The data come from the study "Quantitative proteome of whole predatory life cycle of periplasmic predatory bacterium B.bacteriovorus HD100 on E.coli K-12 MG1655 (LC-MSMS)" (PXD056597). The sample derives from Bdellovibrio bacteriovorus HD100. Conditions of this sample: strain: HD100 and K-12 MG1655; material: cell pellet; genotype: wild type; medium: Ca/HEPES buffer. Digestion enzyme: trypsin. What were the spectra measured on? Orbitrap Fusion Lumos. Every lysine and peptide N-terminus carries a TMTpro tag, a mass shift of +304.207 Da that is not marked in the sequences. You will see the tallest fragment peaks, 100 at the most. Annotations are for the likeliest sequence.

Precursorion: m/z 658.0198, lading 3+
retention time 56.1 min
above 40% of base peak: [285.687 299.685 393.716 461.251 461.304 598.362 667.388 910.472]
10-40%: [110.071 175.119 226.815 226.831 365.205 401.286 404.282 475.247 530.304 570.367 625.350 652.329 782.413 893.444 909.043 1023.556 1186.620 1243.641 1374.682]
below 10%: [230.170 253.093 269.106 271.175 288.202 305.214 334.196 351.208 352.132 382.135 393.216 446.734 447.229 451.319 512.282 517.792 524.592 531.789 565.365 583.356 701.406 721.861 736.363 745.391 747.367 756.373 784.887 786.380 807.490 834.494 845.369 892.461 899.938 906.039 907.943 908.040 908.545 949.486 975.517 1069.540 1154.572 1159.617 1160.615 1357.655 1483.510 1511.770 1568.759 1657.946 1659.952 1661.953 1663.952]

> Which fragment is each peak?
| m/z | ion |
|---|---|
| 110.071 | imm. H |
| 175.119 | y1+ |
| 253.093 | int DH |
| 269.106 | int HM |
| 271.175 | y2-NH3+ |
| 288.202 | y2+ |
| 299.685 | b3++ |
| 305.214 | tag ion |
| 334.196 | y5++ |
| 352.132 | int MGY |
| 365.205 | b4++ |
| 382.135 | int DHE |
| 393.716 | b5++ |
| 401.286 | y3+ |
| 404.282 | b1+ |
| 446.734 | y7-H2O++ |
| 447.229 | y7-NH3++ |
| 461.304 | b2+ |
| 475.247 | b6++ |
| 512.282 | y8++ |
| 531.789 | b7++ |
| 570.367 | a3+ |
| 598.362 | b3+ |
| 667.388 | y5+ |
| 721.861 | b10++ |
| 747.367 | y12-H2O++ |
| 756.373 | y12++ |
| 782.413 | y6+ |
| 784.887 | y13++ |
| 786.380 | b11++ |
| 892.461 | y7-H2O+ |
| 893.444 | y7-NH3+ |
| 910.472 | y7+ |
| 949.486 | b6+ |
| 1023.556 | y8+ |
| 1186.620 | y9+ |
| 1243.641 | y10+ |
| 1357.655 | y11-NH3+ |
| 1374.682 | y11+ |
| 1568.759 | y13+ |

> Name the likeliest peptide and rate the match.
{"VGHMGYIQDHELIR": "almost certain, 99%"}

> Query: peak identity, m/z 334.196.
The identity of the m/z 334.196 peak is y5++: the last 5 residues (HELIR), charge 2+.